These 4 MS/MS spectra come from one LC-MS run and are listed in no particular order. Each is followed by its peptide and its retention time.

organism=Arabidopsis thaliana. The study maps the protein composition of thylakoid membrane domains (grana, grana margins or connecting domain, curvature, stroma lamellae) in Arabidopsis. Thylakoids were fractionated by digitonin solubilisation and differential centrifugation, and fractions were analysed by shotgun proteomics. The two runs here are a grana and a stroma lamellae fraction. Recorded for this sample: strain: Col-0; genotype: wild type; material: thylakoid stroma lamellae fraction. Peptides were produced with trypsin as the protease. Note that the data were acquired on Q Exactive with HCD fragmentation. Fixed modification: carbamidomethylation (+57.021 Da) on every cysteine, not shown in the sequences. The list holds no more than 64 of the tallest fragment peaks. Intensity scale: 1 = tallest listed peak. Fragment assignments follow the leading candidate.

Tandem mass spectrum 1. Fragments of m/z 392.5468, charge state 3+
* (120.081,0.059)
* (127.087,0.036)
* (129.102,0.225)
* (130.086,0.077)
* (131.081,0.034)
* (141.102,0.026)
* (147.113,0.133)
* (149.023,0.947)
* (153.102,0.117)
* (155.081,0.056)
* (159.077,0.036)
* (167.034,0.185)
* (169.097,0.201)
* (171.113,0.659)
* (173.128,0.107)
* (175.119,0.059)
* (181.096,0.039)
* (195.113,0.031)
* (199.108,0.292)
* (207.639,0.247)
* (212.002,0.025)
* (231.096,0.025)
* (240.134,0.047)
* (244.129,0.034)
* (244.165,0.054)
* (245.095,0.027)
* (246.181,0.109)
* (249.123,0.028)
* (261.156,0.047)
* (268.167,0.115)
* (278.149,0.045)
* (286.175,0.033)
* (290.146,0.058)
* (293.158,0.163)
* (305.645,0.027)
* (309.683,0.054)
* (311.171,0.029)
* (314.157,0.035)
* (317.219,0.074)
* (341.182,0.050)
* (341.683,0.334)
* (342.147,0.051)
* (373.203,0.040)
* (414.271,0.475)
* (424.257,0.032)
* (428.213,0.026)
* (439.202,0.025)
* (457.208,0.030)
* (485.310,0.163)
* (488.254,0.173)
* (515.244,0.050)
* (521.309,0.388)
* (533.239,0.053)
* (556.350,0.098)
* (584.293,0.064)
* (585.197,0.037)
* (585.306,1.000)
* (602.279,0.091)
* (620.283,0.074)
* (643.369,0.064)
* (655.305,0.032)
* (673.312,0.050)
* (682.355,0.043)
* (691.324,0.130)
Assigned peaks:
147.113	y1 +K
246.181	y2 +V
317.219	y3 +A
414.271	y4 +P
207.639	y4++
485.310	y5 +A
556.350	y6 +A
643.369	y7 +S
620.283	b6
691.324	b7 +A
129.102	y1-H2O
130.086	y1-NH3
341.182	b3-H2O
428.213	b4-H2O
515.244	b5-H2O
602.279	b6-H2O
673.312	b7-H2O
240.134	internal AAP
268.167	internal PAV
311.171	internal AAPA
Best hit: KTESSSAAPAVK
Confidence: 99%
Eluted at 7.4 min

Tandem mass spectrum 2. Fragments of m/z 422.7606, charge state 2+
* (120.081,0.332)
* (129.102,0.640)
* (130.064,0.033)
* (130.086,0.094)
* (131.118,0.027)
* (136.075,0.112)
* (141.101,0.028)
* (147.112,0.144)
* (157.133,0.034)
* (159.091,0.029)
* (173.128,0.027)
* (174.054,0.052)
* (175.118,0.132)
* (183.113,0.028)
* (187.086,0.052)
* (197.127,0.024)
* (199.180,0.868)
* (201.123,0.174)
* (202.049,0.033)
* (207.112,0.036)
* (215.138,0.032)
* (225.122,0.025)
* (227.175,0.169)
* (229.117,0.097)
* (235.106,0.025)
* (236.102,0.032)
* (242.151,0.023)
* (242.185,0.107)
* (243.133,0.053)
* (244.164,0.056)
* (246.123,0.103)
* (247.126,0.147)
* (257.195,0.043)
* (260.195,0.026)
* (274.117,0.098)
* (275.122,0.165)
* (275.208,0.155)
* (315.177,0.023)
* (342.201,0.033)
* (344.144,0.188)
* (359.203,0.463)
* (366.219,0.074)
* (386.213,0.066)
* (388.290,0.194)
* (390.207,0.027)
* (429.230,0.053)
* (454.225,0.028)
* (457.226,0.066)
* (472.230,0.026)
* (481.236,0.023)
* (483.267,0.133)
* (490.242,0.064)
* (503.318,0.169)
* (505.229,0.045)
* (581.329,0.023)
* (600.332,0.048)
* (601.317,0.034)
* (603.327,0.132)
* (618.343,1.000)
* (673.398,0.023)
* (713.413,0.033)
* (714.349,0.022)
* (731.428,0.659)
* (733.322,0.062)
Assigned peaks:
147.112	y1 +K
275.208	y2 +K
388.290	y3 +L
503.318	y4 +D
618.343	y5 +D
731.428	y6 +L
366.219	y6++
227.175	b2 +LL
342.201	b3 +D
457.226	b4 +D
129.102	y1-H2O
130.086	y1-NH3
257.195	y2-H2O
600.332	y5-H2O
601.317	y5-NH3
713.413	y6-H2O
199.180	a2
429.230	a4
201.123	internal LD-CO
229.117	internal LD
242.185	internal LK
344.144	internal LDD
Best hit: LLDDLKK
Confidence: 99%
Eluted at 28.2 min

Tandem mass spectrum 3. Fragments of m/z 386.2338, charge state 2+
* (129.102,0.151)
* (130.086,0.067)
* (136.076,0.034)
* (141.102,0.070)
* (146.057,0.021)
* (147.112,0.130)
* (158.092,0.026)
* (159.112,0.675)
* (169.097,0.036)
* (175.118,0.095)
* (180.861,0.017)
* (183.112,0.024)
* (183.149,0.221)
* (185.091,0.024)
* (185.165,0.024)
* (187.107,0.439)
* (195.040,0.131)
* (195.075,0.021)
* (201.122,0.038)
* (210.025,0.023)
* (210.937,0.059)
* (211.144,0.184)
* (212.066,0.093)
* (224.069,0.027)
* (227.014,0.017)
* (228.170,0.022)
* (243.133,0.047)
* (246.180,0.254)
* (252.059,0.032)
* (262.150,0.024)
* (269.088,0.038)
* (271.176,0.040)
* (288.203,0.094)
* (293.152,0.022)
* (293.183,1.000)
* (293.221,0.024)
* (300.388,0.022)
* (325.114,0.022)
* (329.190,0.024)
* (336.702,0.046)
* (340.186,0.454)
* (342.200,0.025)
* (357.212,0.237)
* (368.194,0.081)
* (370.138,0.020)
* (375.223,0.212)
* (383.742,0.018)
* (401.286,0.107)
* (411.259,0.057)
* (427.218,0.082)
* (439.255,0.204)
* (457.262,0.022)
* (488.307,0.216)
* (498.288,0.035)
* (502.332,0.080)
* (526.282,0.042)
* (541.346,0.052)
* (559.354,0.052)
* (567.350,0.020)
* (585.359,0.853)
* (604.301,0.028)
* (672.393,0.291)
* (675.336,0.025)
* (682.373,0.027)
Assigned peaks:
147.112	y1 +K
246.180	y2 +V
375.223	y3 +E
488.307	y4 +I
585.359	y5 +P
293.183	y5++
672.393	y6 +S
336.702	y6++
187.107	b2 +VS
526.282	b5 +PIE
129.102	y1-H2O
130.086	y1-NH3
228.170	y2-H2O
357.212	y3-H2O
567.350	y5-H2O
169.097	b2-H2O
159.112	a2
498.288	a5
183.149	internal PI-CO
185.091	internal SP
211.144	internal PI
243.133	internal IE
340.186	internal PIE
342.200	internal IEV
427.218	internal SPIE
439.255	internal PIEV
Best hit: VSPIEVK
Confidence: 99%
Eluted at 16.6 min

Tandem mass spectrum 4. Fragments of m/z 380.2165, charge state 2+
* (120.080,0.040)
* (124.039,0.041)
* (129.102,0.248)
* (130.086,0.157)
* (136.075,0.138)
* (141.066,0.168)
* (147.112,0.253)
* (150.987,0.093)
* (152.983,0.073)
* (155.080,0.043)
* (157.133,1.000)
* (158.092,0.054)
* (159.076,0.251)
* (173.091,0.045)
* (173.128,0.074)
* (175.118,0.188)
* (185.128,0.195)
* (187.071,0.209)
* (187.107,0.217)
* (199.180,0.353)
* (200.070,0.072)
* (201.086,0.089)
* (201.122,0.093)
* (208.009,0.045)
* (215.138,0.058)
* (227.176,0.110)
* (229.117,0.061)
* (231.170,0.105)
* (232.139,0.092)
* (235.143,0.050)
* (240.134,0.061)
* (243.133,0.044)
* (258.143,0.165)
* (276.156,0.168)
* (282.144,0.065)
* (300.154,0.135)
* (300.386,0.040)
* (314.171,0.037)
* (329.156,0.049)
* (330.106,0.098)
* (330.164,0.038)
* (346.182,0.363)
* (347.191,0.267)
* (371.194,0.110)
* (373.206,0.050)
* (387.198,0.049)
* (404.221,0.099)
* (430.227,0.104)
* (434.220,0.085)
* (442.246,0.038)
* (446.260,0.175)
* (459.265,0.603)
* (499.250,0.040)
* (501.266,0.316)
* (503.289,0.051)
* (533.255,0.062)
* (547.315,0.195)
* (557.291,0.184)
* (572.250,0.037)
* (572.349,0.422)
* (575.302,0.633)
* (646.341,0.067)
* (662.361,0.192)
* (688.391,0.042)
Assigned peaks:
147.112	y1 +K
276.156	y2 +E
347.191	y3 +A
446.260	y4 +V
575.302	y5 +E
688.391	y6 +I
185.128	b2 +AI
314.171	b3 +E
129.102	y1-H2O
130.086	y1-NH3
258.143	y2-H2O
330.164	y3-NH3
557.291	y5-H2O
157.133	a2
282.144	internal EVA-H2O
300.154	internal EVA
Best hit: AIEVAEK
Confidence: 98%
Eluted at 10.8 min